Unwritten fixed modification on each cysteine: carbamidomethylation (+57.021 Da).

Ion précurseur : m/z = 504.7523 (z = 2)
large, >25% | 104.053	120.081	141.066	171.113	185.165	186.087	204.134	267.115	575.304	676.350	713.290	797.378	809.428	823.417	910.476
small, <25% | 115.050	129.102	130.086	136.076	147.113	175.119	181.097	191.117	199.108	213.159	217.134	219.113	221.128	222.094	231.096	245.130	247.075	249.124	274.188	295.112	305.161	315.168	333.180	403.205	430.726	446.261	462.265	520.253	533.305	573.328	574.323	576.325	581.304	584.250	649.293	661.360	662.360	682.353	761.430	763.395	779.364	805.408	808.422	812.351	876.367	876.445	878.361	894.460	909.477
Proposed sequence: GGAFTELEGK (confidence 99%)
PTMs: none | Molecular formula: C44H69N11O16 | Calculated monoisotopic mass: 1007.4924 Da | Cleavages seen: 8 of 9 | Observed mass: 1007.490 Da | Residues whose order the peaks leave open: none
Explained peaks: {"147.113": "y(1)", "204.134": "y(2)", "333.180": "y(3)", "446.261": "y(4)", "575.304": "y(5)", "676.350": "y(6)", "823.417": "y(7)", "894.460": "y(8)", "115.050": "b(2)", "186.087": "b(3)", "129.102": "y(1)-H2O", "130.086": "y(1)-NH3", "315.168": "y(3)-H2O", "805.408": "y(7)-H2O", "403.205": "y(7)-H2O++", "876.445": "y(8)-H2O", "120.081": "immonium F"}

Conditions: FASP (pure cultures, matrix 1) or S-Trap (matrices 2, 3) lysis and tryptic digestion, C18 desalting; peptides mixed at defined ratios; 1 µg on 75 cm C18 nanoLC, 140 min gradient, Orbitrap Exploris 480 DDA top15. The sample was digested using trypsin. Measured on Orbitrap Exploris 480 (HCD).